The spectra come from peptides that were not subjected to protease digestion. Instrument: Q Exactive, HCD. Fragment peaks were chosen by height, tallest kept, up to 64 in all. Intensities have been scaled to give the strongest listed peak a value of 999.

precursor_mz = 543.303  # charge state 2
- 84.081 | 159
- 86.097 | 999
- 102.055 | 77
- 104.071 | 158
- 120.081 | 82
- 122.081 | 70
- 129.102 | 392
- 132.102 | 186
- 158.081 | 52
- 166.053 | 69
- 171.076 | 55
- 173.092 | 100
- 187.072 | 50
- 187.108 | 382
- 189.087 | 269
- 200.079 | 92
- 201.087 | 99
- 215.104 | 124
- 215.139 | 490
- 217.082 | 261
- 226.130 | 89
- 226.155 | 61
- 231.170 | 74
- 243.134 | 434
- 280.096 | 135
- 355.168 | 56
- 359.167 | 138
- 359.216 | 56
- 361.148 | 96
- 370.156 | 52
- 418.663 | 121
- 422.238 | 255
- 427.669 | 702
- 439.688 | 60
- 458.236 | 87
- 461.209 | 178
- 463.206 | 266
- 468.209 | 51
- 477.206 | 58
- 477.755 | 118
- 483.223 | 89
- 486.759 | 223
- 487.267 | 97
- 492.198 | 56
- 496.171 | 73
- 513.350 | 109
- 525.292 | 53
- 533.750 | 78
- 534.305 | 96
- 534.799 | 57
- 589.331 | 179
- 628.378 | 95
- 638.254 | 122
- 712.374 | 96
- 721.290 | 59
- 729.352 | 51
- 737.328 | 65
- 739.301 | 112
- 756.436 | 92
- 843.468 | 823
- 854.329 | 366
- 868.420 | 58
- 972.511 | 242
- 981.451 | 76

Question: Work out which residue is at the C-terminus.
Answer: Leucine or isoleucine, L/I.

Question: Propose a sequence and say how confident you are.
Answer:
* IESQDRPKL (99%)

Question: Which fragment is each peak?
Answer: 132.102 -> y1, 513.350 -> y4, 628.378 -> y5, 756.436 -> y6, 843.468 -> y7, 422.238 -> y7++, 972.511 -> y8, 486.759 -> y8++, 243.134 -> b2, 729.352 -> b6, 477.755 -> b8++, 215.139 -> a2, 84.081 -> immonium K-NH3, 86.097 -> immonium L/I, 102.055 -> immonium E

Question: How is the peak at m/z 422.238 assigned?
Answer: m/z 422.238 is due to y7++, that is, the last 7 residues (SQDRPKL), charge 2+.

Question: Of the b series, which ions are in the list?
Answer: b2, b6 and b8.

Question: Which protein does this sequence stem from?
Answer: Dipeptidyl peptidase 8 (DPP8, Q6V1X1), residues 40 to 48.